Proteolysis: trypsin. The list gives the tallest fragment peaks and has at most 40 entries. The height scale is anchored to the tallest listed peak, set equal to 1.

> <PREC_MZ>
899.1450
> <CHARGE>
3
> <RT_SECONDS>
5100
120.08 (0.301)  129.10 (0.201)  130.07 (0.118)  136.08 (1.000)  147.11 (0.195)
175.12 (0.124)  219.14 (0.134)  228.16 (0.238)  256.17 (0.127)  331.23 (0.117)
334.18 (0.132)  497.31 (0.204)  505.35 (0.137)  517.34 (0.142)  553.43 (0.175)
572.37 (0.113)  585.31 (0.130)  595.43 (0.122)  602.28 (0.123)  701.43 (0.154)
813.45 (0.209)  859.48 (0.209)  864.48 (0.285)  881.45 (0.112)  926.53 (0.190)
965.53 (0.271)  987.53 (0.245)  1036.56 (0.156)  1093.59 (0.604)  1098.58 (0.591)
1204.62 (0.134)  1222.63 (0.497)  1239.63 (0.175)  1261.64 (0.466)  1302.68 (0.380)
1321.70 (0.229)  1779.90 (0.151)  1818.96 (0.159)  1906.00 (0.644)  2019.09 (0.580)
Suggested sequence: K(fo)VAGITTNIGDYLVEGATYEAAVALK - 55%; (fo)-KVAGITTNIGDYLVEGATYEAAVALK - 35%
Localization is not certain.
Observed mass: 2694.413 Da
Labelled peaks (top candidate): 136.08 Y immonium, 1093.59 y_11, 1098.58 b_11, 1222.63 y_12, 1261.64 b_12, 864.48 y_8, 965.53 y_9, 1321.70 y_13, 813.45 b_8, 497.31 b_5, 926.53 b_9, 1036.56 y_10, 701.43 y_7, 1204.62 y_12-H2O, 256.17 b_2, 331.23 y_3, 572.37 y_6